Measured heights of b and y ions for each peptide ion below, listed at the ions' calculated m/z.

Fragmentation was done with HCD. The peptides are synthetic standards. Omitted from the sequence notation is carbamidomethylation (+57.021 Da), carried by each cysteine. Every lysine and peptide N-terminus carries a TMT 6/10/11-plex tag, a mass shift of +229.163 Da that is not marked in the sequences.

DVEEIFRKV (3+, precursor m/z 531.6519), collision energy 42
118.086 3 y1
316.226 3 y3^2+
345.197 39 b1
389.760 6 y4^2+
444.266 28 b2
446.303 33 y5^2+
475.344 43 y2
510.824 22 y6^2+
559.806 8 b7^2+
573.308 63 b3
575.345 14 y7^2+
624.879 42 y8^2+
702.351 100 b4
815.435 24 b5
962.503 6 b6

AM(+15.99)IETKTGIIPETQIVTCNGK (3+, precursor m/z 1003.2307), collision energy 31
433.297 12 y2
547.340 12 y3
707.371 25 y4
710.418 62 b9^2+
738.390 25 y11^2+
766.960 100 b10^2+
808.418 50 y5
880.007 12 b12^2+
907.487 50 y6
994.561 38 b14^2+
1020.571 25 y7
1051.103 12 b15^2+
1100.637 12 b16^2+
1475.773 50 y11

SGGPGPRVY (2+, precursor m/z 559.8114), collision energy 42
182.081 11 y1
281.150 4 y2
317.202 13 b1
374.224 13 b2
419.740 57 b7^2+
431.245 79 b3
437.251 1 y3
469.274 4 b8^2+
528.298 10 b4
534.303 7 y4
585.319 100 b5
591.325 3 y5
682.372 4 b6
688.378 10 y6
745.399 6 y7
802.421 16 y8

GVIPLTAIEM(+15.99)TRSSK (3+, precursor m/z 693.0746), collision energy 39
287.192 25 b1
353.724 20 y4^2+
376.276 35 y1
386.260 79 b2
404.248 16 y5^2+
463.308 19 y2
477.766 5 y6^2+
499.344 100 b3
550.340 26 y3
596.397 2 b4
789.940 15 y12^2+
810.529 9 b6
846.482 5 y13^2+
881.566 16 b7
954.524 3 y6
994.650 5 b8
1123.692 3 b9

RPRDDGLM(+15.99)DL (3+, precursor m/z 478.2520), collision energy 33
132.102 38 y1
193.639 5 b1^2+
247.129 45 y2
320.216 14 b3^2+
377.730 40 b4^2+
394.164 10 y3
435.243 100 b5^2+
463.754 29 b6^2+
520.296 86 b7^2+
593.814 38 b8^2+
651.327 45 b9^2+